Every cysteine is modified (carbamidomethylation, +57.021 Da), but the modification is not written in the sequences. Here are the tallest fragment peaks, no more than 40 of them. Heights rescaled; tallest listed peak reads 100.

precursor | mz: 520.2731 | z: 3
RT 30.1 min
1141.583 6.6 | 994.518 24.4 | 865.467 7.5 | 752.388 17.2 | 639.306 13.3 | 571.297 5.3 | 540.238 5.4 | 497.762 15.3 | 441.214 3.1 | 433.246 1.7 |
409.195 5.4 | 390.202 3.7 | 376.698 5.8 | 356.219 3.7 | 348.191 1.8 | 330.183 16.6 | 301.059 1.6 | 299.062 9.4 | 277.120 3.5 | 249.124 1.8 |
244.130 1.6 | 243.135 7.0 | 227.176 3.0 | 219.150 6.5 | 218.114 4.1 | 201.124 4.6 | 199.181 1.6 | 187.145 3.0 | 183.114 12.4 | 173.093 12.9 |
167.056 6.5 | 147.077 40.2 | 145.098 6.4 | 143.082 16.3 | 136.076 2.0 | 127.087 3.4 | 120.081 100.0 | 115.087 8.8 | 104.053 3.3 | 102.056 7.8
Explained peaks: {"147.077": "y2", "218.114": "y3", "409.195": "b3", "540.238": "b4", "639.306": "b5", "752.388": "b6", "376.698": "b6^2+", "865.467": "b7", "433.246": "b7^2+", "994.518": "b8", "497.762": "b8^2+", "1141.583": "b9", "571.297": "b9^2+", "115.087": "AA-28 internal", "143.082": "AA internal", "145.098": "TA-28 internal", "173.093": "TA internal", "183.114": "VT-18 internal", "199.181": "LL-28 internal", "201.124": "VT internal", "227.176": "LL internal", "243.135": "LE internal", "244.130": "TAA internal", "249.124": "EF-28 internal", "277.120": "EF internal", "330.183": "FVT-18 internal", "348.191": "FVT internal", "356.219": "LLE internal", "390.202": "LEF internal", "102.056": "Imm-E", "104.053": "Imm-M", "120.081": "Imm-F"}
Shortlist:
1) RDHMVLLEFVTAAG | 99%
Molecular formula: C69H111N19O20S
Intensity explained: 91%
Cleavages seen: 9 of 13
Protein: Green fluorescent protein (GFP, P42212)
Location: 215-228
Protein's organism: Aequorea victoria
Observed mass: 1557.797 Da
Termini: one end was not made by the enzyme
Order not shown by the fragments: R1-H3, V10-T11, A13-G14

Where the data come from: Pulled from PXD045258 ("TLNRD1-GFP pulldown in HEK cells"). This one is from Homo sapiens. The sample: strain: HEK293T; material: cell lysate; genotype: transient expression of GFP; treatment: GFP bait (control); medium: DMEM with 10% fetal bovine serum; extract: GFP-Trap pulldown. Digestion was done with trypsin. Spectra were recorded on Orbitrap Fusion Lumos using HCD fragmentation.